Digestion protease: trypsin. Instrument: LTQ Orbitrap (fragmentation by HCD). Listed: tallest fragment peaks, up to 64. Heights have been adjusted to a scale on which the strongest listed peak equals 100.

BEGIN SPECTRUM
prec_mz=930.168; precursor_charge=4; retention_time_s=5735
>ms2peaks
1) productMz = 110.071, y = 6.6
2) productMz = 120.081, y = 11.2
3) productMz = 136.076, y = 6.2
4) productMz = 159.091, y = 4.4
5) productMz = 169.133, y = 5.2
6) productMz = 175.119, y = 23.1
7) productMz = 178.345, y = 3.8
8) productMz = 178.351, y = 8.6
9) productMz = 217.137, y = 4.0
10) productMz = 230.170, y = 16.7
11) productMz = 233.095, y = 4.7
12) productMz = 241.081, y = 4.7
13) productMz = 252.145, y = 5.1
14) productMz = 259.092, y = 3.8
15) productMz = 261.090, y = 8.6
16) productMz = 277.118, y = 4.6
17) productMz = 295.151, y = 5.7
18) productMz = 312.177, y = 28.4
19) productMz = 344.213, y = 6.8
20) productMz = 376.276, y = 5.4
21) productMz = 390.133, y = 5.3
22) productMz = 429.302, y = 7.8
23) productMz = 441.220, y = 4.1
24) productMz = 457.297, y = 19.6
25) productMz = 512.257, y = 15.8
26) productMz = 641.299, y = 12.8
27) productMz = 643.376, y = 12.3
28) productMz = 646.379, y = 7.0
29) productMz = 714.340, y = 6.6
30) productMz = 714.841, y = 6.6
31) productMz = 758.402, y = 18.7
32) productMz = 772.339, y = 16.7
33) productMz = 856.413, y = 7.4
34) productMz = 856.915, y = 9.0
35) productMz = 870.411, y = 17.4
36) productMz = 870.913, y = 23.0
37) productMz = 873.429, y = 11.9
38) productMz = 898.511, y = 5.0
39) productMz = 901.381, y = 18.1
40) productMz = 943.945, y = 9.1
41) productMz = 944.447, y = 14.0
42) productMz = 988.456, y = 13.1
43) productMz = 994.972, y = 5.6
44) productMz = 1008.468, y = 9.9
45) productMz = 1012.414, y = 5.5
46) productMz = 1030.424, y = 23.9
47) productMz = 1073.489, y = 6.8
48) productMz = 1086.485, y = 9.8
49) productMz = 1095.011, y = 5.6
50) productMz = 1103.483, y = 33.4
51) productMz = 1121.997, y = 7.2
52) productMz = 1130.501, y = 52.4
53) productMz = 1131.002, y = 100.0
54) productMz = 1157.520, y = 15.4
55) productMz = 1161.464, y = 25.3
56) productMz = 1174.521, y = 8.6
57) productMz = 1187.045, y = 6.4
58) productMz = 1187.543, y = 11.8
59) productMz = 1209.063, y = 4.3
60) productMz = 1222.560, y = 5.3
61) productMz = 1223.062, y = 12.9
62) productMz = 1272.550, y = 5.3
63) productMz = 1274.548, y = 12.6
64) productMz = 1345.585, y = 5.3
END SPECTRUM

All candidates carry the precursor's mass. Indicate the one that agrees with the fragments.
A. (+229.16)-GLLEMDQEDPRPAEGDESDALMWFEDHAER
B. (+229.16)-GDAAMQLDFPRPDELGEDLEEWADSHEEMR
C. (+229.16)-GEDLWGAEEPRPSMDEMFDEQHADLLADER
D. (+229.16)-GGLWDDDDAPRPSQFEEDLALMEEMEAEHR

Option D: (+229.16)-GGLWDDDDAPRPSQFEEDLALMEEMEAEHR.

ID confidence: firm
Peak annotations: 1131.00: b18++ isotope | 1130.50: b18++ | 1103.48: b8 | 312.18: y2 | 1161.46: y9 | 1030.42: y8 | 175.12: y1 | 870.91: b14++ isotope | 457.30: b3 | 758.40: b5 | 901.38: y7 | 870.41: b14++ | 772.34: y6 | 230.17: cleaved tag | 512.26: y4 | 944.45: b15++ isotope | 988.46: b7 | 1223.06: b20++ isotope | 641.30: y5 | 1274.55: y10 | 643.38: b4 | 873.43: b6 | 1187.54: b19++ isotope | 120.08: imm F | 1008.47: b16++ | 943.95: b15++ | 261.09: internal ME | 1174.52: b9 | 429.30: a3 | 1122.00: b18-NH3++ | 344.21: b2 | 714.84: b11++ isotope | 714.34: b11++ | 110.07: imm H | 1187.05: b19++ | 295.15: y2-NH3 | 1012.41: y8-H2O | 390.13: internal MEE | 1345.59: y11 | 1222.56: b20++ | 241.08: internal EE-H2O | 233.10: internal ME-CO | 277.12: internal FE | 159.09: imm W | 441.22: y3 | 259.09: internal EE